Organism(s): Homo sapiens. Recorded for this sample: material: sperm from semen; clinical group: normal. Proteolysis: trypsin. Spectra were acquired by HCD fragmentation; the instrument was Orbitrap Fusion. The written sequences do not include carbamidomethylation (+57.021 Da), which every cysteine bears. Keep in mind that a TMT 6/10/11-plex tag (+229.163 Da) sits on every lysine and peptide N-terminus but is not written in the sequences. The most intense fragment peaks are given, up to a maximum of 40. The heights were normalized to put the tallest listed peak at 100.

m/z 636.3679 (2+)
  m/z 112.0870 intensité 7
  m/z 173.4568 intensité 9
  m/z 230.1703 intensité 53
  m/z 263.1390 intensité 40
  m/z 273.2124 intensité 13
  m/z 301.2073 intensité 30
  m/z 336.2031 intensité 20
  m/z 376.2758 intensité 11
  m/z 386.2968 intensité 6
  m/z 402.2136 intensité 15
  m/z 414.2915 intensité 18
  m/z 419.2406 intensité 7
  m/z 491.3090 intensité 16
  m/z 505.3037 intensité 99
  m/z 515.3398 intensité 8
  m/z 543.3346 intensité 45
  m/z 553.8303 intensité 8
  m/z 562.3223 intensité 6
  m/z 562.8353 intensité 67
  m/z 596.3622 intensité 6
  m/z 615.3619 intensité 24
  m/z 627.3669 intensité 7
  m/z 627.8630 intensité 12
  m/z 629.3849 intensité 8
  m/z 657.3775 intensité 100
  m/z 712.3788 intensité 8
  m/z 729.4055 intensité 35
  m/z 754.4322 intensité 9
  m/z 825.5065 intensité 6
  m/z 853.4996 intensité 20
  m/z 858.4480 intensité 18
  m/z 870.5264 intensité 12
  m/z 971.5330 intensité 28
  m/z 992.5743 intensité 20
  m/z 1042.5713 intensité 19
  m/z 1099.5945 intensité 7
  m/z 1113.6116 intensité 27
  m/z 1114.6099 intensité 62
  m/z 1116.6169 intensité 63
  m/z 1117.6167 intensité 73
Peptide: ALENPVRPF
Conf.: 0.99
Not ruled out: -
Modifications: only the fixed ones; Molecular formula: C56[13C]4H95N14[15N]O15; Calculated monoisotopic mass: 1270.7237 Da; Precursor mass error: -1.9 ppm; Backbone bonds with an ion: 8 of 8; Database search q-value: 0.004; Protein: Phosphoglycerate kinase 2 (PGK2, P07205); Location: 200-208; Observed mass: 1270.721 Da
Peaks accounted for:
y2: 263.1390
y3: 419.2406
y5: 615.3619
y6: 729.4055
y7: 858.4480
y8: 971.5330
b1: 301.2073
b2: 414.2915
b3: 543.3346
b4: 657.3775
b5: 754.4322
b6: 853.4996
b7 2+: 505.3037
b8 2+: 553.8303
y3-NH3: 402.2136
y6-NH3: 712.3788
b7-NH3: 992.5743
a1: 273.2124
a2: 386.2968
a3: 515.3398
a4: 629.3849
a6: 825.5065
precursor-H2O 2+: 627.3669
precursor-NH3 2+: 627.8630
imm(R-NH3): 112.0870
whole tag: 230.1703